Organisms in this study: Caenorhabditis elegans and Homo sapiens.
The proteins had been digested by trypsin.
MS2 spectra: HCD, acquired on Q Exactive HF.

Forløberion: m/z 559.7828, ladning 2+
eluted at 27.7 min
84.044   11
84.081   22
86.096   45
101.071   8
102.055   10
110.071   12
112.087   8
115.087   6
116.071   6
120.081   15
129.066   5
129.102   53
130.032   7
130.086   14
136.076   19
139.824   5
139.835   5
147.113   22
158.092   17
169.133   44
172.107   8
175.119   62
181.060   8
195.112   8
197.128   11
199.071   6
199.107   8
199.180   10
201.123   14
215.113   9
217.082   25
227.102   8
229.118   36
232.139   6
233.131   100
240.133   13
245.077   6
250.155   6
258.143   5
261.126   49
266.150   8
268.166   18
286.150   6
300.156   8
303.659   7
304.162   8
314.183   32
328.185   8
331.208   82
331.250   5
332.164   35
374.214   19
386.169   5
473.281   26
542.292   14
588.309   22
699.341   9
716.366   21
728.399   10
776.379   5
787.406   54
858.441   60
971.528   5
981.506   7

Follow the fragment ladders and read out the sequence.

Since the precursor at m/z 559.7828 has charge 2+, its neutral mass is 1117.551 Da.

y ions read from the C-terminal end; the starting point is water plus a proton (19.018):
y1 175.119: +156.101 = R
y3 374.214: +199.095 = possibly A + Q
y4 473.281: +99.067 = V
y5 588.309: +115.028 = D
y6 716.366: +128.057 = Q
y7 787.406: +71.040 = A
y8 858.441: +71.035 = A
y9 971.528: +113.087 = L/I
Gap from the last y ion to MH+: 147.03 = M(+15.99)

Series: b; read from: N-terminus; start: a proton (1.007):
b2 261.126: +260.119 = possibly L/I + M(+15.99), or P + Y
b3 332.164: +71.038 = A

Putting the steps together: M[+15.9949]LAAQDV<199.095>R. This is not a full sequence. Each L may be isoleucine.

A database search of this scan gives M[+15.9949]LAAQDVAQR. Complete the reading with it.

The gap of 199.095 is AQ, calculated 199.096.
Its calculated mass is 1117.555 Da, and the precursor gives 1117.551.

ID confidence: 0.99
Peaks accounted for: 233.131 = a2, 175.119 = y1, 858.441 = y8, 787.406 = y7, 261.126 = b2, 86.096 = imm. L/I, 332.164 = b3, 473.281 = y4, 588.309 = y5, 716.366 = y6, 374.214 = y3, 268.166 = b3-64, 158.092 = y1-17, 84.044 = imm. Q-17, 197.128 = b2-64, 699.341 = y6-17, 112.087 = imm. R-17, 101.071 = imm. Q, 286.150 = y2-17, 386.169 = internal-AAQD, 971.528 = y9